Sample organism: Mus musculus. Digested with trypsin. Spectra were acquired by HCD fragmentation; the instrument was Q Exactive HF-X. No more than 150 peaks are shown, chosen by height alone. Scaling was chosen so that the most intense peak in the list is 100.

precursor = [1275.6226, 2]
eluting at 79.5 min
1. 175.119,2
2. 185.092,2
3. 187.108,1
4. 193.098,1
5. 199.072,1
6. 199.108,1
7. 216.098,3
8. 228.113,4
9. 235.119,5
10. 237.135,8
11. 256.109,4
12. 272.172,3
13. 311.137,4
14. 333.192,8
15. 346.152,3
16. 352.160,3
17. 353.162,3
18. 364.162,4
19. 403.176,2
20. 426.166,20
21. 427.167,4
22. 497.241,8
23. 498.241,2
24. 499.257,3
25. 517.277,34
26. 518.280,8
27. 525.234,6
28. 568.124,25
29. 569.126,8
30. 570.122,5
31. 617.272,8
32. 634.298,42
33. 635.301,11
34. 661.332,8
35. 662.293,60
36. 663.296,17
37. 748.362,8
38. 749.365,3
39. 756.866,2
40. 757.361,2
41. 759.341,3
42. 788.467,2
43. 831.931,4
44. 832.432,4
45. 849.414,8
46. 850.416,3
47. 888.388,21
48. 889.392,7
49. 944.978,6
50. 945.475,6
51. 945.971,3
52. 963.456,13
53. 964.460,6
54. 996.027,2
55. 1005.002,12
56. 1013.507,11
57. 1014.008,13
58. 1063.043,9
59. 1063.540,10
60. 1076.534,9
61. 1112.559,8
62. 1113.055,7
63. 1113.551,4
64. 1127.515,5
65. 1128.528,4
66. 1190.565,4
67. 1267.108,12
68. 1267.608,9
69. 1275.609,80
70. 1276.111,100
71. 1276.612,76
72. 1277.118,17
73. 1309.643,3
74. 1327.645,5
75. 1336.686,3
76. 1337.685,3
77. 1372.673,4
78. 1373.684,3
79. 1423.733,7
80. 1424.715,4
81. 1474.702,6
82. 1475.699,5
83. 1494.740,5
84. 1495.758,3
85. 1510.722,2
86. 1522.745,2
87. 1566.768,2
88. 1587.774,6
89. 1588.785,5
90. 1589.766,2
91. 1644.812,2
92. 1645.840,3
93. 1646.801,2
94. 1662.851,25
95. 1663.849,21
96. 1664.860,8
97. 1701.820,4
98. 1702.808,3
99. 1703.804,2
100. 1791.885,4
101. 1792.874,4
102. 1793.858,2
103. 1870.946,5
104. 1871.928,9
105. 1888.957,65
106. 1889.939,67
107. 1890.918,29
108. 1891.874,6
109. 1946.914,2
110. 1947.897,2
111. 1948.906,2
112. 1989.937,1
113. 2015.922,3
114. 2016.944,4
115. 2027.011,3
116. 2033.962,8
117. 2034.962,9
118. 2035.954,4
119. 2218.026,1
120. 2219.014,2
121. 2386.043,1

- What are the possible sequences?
  - YFDVHPEPAASLFLNTSGSPSWK (almost certain, 99%)

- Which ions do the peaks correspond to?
  1888.957 [y18], 662.293 [b5], 634.298 [a5], 517.277 [y4], 1662.851 [y16], 888.388 [b7], 1663.849 [y16 iso1], 426.166 [b3], 663.296 [b5 iso1], 1014.008 [y19(2+) iso1], 963.456 [y9], 1267.108 [p-17(2+)], 1005.002 [y19-17(2+)], 1013.507 [y19(2+)], 635.301 [a5 iso1], 1063.540 [y20(2+) iso1], 2034.962 [b19 iso1], 1267.608 [p-17(2+) iso1], 1076.534 [y10], 1871.928 [b17-18], 1063.043 [y20(2+)], 518.280 [y4 iso1], 748.362 [y7], 1664.860 [y16 iso2], 333.192 [y2], 849.414 [y8], 2033.962 [b19], 661.332 [y6], 237.135 [internal VH], 497.241 [a4], 889.392 [b7 iso1], 1423.733 [y13], 944.978 [y18(2+)], 1587.774 [b14], 1474.702 [b13], 945.475 [y18(2+) iso1], 964.460 [y9 iso1], 525.234 [b4], 1327.645 [b12], 235.119 [internal HP], 1127.515 [b10], 1494.740 [y14], 1870.946 [y18-18], 1475.699 [b13 iso1], 1588.785 [b14 iso1], 2016.944 [b19-17], 1701.820 [b15], 2035.954 [b19 iso2], 311.137 [b2], 1792.874 [y17 iso1], 831.931 [y16(2+)], 1128.528 [b10 iso1], 1791.885 [y17], 427.167 [b3 iso1], 364.162 [internal HPE], 832.432 [y16(2+) iso1], 850.416 [y8 iso1], 1336.686 [y12], 759.341 [b6], 352.160 [internal DVH], 1309.643 [b12-18], 1337.685 [y12 iso1], 216.098 [internal NT], 749.365 [y7 iso1], 346.152 [internal HPE-18], 945.971 [y18(2+) iso2], 1645.840 [y16-17], 499.257 [y4-18], 2015.922 [b19-18], 498.241 [a4 iso1], 1644.812 [y16-18], 1946.914 [b18], 2219.014 [b21 iso1], 185.092 [internal SP], 2218.026 [b21]

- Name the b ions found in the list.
  b2, b3, b4, b5, b6, b7, b10, b12, b13, b14, b15, b18, b19 and b21.

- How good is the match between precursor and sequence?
  The error is +3.1 ppm, given a calculated m/z of 1275.6186.